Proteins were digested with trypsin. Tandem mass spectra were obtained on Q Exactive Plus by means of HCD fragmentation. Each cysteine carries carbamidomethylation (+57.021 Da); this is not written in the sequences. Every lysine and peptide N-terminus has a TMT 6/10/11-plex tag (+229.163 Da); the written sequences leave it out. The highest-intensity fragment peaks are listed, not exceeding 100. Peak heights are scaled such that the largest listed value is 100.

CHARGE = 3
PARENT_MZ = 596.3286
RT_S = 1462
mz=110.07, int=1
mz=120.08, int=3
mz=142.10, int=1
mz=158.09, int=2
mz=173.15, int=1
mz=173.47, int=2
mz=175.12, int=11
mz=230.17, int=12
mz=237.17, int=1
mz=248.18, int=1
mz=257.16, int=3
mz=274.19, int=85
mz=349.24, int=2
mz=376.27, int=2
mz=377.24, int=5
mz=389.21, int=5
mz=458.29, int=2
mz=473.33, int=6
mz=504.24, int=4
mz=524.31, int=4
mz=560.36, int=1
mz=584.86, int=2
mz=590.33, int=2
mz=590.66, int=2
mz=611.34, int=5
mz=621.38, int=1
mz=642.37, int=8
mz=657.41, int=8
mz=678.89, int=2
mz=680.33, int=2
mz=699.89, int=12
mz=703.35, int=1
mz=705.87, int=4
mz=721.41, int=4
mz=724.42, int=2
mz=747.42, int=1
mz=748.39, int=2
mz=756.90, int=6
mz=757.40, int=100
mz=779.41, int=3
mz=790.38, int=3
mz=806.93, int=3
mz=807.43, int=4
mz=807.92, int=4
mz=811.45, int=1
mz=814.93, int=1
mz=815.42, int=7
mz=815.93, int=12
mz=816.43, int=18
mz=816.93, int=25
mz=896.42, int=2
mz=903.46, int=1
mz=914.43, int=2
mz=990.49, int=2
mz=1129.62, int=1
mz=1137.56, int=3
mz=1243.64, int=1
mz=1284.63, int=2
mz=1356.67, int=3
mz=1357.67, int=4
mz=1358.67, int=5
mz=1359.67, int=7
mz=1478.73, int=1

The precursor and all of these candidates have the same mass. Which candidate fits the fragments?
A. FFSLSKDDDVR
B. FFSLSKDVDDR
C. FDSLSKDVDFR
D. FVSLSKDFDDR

FFSLSKDDDVR, labeled A.

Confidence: 0.99
Peak labels: 120.08 -> Imm-F, 158.09 -> y1-NH3, 175.12 -> y1, 230.17 -> cleaved tag, 257.16 -> y2-NH3, 274.19 -> y2, 349.24 -> a1, 377.24 -> b1, 389.21 -> y3, 504.24 -> y4, 524.31 -> b2, 584.86 -> b6²⁺, 590.33 -> p-H2O³⁺, 590.66 -> p-H2O³⁺ isotope, 611.34 -> b3, 642.37 -> b7²⁺, 699.89 -> b8²⁺, 703.35 -> internal KDDD, 705.87 -> y10²⁺, 724.42 -> b4, 748.39 -> b9-H2O²⁺, 757.40 -> b9²⁺, 806.93 -> b10²⁺, 807.43 -> b10²⁺ isotope, 811.45 -> b5